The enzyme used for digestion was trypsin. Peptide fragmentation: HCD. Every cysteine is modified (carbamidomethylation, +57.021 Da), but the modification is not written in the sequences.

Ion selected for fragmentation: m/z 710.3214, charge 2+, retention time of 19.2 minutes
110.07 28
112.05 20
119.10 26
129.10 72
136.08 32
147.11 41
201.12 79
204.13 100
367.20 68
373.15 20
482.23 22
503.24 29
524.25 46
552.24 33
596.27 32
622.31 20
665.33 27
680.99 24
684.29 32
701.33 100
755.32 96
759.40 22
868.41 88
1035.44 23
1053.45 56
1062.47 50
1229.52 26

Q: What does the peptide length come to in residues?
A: A total of 13 residues.

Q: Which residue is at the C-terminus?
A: That is lysine (K).

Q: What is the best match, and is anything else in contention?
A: EVEGHLASDDYGK (prob. 0.99)

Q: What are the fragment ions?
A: 110.07 imm(H) | 129.10 y_1-18 | 136.08 imm(Y) | 147.11 y_1 | 201.12 a_2 | 204.13 y_2 | 367.20 y_3 | 503.24 y_9^2 | 524.25 a_5 | 552.24 b_5 | 596.27 y_11^2 | 665.33 b_6 | 684.29 y_6 | 701.33 parent-18^2 | 755.32 y_7 | 868.41 y_8 | 1035.44 b_10-18 | 1053.45 b_10 | 1062.47 y_10

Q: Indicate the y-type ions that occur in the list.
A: y1, y2, y3, y6, y7, y8, y9, y10 and y11.